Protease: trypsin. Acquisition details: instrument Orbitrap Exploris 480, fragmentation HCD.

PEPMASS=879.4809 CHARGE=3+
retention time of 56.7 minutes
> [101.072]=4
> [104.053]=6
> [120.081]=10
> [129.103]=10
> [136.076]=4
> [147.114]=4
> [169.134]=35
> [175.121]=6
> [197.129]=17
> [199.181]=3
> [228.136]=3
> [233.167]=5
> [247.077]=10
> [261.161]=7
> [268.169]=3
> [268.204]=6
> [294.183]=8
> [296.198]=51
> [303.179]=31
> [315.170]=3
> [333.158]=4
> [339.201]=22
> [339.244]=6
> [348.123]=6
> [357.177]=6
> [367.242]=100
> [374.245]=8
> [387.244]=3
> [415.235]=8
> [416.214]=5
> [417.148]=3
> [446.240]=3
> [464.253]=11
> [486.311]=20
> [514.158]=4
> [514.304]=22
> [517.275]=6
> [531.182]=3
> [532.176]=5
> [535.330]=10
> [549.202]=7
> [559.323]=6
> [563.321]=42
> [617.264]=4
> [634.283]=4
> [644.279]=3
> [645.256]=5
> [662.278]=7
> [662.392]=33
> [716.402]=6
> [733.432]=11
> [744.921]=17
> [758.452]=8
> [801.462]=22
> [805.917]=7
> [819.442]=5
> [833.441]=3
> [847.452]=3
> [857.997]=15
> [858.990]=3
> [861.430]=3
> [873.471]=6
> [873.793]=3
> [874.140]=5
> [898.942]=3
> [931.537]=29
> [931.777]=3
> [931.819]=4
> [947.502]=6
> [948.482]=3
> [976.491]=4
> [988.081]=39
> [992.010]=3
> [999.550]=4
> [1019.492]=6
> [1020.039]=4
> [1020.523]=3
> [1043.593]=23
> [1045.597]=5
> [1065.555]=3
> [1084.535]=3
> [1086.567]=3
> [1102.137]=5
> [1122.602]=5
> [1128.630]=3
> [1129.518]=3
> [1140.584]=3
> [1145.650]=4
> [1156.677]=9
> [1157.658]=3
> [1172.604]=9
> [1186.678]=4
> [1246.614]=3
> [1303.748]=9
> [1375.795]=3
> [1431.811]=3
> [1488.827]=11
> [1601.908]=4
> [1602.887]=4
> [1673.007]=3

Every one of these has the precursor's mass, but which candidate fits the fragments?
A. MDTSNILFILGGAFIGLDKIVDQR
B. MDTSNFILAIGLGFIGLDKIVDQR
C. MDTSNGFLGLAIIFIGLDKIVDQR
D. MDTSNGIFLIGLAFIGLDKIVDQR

Best fit: A
The counts of b and y ions that match are 21 for A, 12 for B, 11 for C and 11 for D.

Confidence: 0.99
Assigned peaks: 101.072 [immonium Q], 104.053 [immonium M], 120.081 [immonium F], 175.121 [y1+], 228.136 [internal-LGG], 247.077 [b2+], 303.179 [y2+], 315.170 [internal-SNI], 333.158 [internal-GGAF], 348.123 [b3+], 374.245 [internal-ILF], 416.214 [internal-TSNI], 417.148 [b4-H2O+], 517.275 [y4+], 531.182 [b5-H2O+], 532.176 [b5-NH3+], 549.202 [b5+], 644.279 [b6-H2O+], 645.256 [b6-NH3+], 662.278 [b6+], 716.402 [y13++], 744.921 [y14++], 758.452 [y6+], 801.462 [y15++], 857.997 [y16++], 873.471 [y7+], 873.793 [p-NH3+++], 931.537 [y17++], 988.081 [y18++], 1043.593 [y9+], 1156.677 [y10+], 1186.678 [y22-H2O++], 1303.748 [y11+], 1431.811 [y13+], 1488.827 [y14+], 1601.908 [y15+]